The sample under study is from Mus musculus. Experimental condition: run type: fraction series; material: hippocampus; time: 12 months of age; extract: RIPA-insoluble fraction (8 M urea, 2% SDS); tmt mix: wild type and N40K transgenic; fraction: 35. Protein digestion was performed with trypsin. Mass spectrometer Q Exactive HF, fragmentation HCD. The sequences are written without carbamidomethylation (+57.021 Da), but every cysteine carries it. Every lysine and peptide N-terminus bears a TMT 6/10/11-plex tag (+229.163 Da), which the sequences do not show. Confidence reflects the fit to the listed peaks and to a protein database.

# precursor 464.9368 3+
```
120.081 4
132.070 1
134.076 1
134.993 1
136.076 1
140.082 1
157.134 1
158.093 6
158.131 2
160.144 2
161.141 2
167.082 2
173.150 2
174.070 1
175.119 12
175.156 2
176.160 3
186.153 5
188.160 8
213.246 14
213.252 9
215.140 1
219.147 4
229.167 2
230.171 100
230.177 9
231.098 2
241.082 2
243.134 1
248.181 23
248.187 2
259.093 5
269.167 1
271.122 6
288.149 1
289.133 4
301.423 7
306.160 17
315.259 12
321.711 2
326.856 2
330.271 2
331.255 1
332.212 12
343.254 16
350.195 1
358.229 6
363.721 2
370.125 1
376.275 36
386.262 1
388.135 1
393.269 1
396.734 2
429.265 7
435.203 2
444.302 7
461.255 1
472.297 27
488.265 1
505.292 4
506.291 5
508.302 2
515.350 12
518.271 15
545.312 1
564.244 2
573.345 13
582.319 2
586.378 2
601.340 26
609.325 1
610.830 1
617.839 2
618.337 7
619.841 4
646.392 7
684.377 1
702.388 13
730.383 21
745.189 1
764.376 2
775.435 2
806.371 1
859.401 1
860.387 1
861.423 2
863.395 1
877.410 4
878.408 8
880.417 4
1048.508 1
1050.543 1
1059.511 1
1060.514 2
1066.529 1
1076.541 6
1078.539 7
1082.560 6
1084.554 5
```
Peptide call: LEEEMRK
Estimated confidence: 0.80
Next best: IEEEMRK (prob. 0.15)
These differ only by I and L, which have the same mass.
Neutral mass: 1391.789 Da
Marked peaks for the first candidate: 376.28 y(1), 332.21 y(3)^2, 396.73 y(4)^2, 461.26 y(5)^2, 1050.54 y(6), 343.25 b(1), 472.30 b(2), 601.34 b(3), 730.38 b(4), 861.42 b(5), 515.35 y(2)-NH3, 646.39 y(3)-NH3, 775.44 y(4)-NH3, 315.26 a(1), 444.30 a(2), 573.35 a(3), 702.39 a(4), 370.13 int EEE-H2O, 388.14 int EEE, 230.17 tag ion